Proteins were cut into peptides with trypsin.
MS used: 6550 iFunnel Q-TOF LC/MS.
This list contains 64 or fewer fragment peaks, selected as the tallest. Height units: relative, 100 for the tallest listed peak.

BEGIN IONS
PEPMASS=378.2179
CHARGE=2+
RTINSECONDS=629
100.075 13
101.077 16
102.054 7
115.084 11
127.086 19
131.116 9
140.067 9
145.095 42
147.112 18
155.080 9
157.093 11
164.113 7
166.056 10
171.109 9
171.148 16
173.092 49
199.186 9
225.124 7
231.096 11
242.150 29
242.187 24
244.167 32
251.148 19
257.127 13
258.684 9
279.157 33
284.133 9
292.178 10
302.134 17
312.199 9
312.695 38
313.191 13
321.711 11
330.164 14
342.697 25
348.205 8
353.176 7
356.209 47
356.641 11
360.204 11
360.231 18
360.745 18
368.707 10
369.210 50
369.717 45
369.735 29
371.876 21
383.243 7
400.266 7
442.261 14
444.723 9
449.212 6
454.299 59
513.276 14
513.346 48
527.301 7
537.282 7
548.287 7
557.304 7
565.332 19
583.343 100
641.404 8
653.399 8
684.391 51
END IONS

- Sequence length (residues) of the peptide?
  Residues: 7.

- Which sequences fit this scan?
  ATEPLPK
ID confidence: 85%
Alternative assignments: anything else (15%)

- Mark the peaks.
  * 147.11 = y1
* 244.17 = y2
* 454.30 = y4
* 583.34 = y5
* 292.18 = y5²⁺
* 684.39 = y6
* 342.70 = y6²⁺
* 173.09 = b2
* 302.13 = b3
* 565.33 = y5-H2O
* 155.08 = b2-H2O
* 145.10 = a2
* 369.21 = parent-H2O²⁺
* 102.05 = Imm-E

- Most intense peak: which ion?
  The identity of the m/z 583.343 peak is y5: the last 5 residues (EPLPK), charge 1+.

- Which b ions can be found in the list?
  b2 and b3.